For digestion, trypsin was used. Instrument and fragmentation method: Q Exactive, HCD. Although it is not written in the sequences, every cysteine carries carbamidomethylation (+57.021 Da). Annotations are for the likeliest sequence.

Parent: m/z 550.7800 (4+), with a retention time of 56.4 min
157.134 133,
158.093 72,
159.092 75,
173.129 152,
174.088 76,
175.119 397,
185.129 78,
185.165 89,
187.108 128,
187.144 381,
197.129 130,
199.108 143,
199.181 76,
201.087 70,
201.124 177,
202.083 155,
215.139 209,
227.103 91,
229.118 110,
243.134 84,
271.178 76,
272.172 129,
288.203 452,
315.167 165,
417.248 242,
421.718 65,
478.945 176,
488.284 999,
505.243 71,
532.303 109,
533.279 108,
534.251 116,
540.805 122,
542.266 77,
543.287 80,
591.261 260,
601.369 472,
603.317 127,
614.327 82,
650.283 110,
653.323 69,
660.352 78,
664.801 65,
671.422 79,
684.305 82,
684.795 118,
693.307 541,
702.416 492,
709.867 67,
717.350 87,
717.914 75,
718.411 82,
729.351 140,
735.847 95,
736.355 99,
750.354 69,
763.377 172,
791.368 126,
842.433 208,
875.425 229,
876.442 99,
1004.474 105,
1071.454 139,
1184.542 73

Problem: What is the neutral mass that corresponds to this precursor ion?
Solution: The expression (m/z − 1.00728) × 4 evaluates to 2199.091 Da.

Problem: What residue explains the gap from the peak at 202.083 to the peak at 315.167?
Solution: Taking the difference yields 113.084, in agreement with leucine or isoleucine (L/I), residue mass 113.084.

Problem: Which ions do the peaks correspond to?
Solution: 175.119 y1; 288.203 y2; 417.248 y3; 488.284 y4; 601.369 y5; 702.416 y6; 202.083 b2; 315.167 b3; 505.243 b9 2+; 591.261 b11 2+; 664.801 b12 2+; 693.307 b13 2+; 158.093 y1-NH3; 271.178 y2-NH3; 876.442 b8-H2O; 684.305 b13-H2O 2+; 684.795 b13-NH3 2+; 791.368 b15-H2O 2+; 174.088 a2; 157.134 int LA-CO; 173.129 int SL-CO; 185.129 int LA; 187.144 int IT-CO; 197.129 int IT-H2O; 201.087 int EA; 201.124 int SL; 215.139 int IT; 243.134 int EL

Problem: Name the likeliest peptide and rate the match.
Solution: NSLKEANHDGDFGITLAELR (99%)

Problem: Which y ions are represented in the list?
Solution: y1, y2, y3, y4, y5 and y6.

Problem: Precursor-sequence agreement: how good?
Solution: The m/z should be 550.7803 in theory, so the error is -0.5 ppm.

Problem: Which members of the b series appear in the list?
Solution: b2, b3, b9, b11, b12 and b13.